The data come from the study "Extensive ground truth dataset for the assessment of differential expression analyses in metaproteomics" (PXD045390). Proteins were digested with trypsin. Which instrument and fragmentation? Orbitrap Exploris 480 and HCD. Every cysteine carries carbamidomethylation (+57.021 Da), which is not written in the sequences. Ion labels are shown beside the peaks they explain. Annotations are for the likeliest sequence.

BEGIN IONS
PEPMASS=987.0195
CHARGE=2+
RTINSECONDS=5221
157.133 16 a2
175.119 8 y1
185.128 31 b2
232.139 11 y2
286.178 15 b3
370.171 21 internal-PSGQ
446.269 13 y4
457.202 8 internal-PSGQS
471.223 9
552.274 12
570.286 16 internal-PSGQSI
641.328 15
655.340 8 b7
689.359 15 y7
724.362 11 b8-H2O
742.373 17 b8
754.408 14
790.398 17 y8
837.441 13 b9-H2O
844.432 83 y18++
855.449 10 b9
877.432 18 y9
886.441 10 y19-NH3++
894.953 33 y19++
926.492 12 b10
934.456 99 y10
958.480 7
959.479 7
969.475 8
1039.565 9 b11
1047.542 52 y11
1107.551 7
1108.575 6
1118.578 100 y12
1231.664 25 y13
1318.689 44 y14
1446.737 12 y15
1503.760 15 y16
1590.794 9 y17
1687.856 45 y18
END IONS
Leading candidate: AITPSGQSIALGSTGADTLGR
Confidence: 0.99
Intensity explained: 90%; Cleavages seen: 16 of 20; Residues the ladder does not order: A1-I2, G15-D17, T18-L19